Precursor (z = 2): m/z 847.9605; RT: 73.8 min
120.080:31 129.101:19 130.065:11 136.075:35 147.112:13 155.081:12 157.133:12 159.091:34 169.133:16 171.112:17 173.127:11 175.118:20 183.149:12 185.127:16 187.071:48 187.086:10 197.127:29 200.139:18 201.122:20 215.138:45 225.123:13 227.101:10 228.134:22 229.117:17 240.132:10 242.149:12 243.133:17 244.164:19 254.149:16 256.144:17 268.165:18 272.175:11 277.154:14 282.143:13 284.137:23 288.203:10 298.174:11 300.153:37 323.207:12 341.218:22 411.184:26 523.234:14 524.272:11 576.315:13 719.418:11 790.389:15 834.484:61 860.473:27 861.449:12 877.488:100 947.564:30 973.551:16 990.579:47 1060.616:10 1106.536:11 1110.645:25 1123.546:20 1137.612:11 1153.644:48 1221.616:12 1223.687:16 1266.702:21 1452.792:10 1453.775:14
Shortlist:
- EIGELYLPK[Carbamyl]FSISR - fairly confident, 85%
Modified residues: carbamylation on K9; Chemical formula: C78H123N19O23; Backbone bonds with an ion: 7 of 13; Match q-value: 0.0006; Protein: Alpha-1-antichymotrypsin (SERPINA3, P01011); Measured neutral mass: 1693.906 Da
What each peak is: 175.118 y1 +R, 877.488 y7, 990.579 y8 +L, 1153.644 y9 +Y, 1266.702 y10 +L, 1452.792 y12 +GE, 243.133 b2 +EI, 300.153 b3 +G, 860.473 y7-NH3, 973.551 y8-NH3, 225.123 b2-H2O, 282.143 b3-H2O, 411.184 b4-H2O, 524.272 b5-H2O, 215.138 a2, 120.080 imm(F), 136.075 imm(Y)

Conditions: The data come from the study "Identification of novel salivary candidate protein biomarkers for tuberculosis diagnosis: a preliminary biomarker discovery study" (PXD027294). The sample was taken from Homo sapiens. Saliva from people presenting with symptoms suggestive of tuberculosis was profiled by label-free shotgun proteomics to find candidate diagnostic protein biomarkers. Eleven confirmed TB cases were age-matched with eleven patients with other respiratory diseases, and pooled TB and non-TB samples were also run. The sample was digested using trypsin. Fragment spectra were generated by HCD and measured on Q Exactive.